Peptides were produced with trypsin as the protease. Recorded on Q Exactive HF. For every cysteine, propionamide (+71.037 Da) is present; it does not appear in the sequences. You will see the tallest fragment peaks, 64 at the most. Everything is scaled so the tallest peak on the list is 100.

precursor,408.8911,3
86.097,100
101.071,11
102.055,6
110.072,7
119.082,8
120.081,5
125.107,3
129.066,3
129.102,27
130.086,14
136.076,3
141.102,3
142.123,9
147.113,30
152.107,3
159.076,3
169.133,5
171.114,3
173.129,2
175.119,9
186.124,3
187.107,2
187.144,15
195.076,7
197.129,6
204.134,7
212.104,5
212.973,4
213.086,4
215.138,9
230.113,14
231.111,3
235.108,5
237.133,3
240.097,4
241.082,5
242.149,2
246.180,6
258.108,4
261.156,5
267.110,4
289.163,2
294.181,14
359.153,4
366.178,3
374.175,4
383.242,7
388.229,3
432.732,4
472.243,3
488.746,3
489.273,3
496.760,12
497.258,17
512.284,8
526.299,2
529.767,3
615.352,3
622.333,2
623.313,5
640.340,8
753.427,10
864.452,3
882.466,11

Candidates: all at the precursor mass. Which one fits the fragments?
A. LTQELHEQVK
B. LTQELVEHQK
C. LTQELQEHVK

It's C: LTQELQEHVK. b and y ions with a match: 7 for A, 6 for B and 9 for C.

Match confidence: very strong, 99%
Peak labels: 86.097 immonium L/I | 147.113 y1 | 129.102 y1-H2O | 497.258 y8-NH3^2 | 187.144 a2 | 230.113 int(TQ) | 130.086 y1-NH3 | 496.760 y8-H2O^2 | 882.466 y7 | 101.071 immonium Q | 753.427 y6 | 215.138 b2 | 512.284 y4 | 640.340 y5 | 110.072 immonium H | 383.242 y3 | 246.180 y2 | 102.055 immonium E | 197.129 b2-H2O | 623.313 y5-NH3 | 212.104 int(TQ-H2O) | 258.108 int(QE) | 240.097 int(QE-H2O) | 267.110 int(EH) | 432.732 y7-H2O^2 | 359.153 int(TQE) | 472.243 b4 | 237.133 int(HV) | 864.452 y7-H2O | 366.178 int(EHV) | 622.333 y5-H2O | 242.149 int(LQ)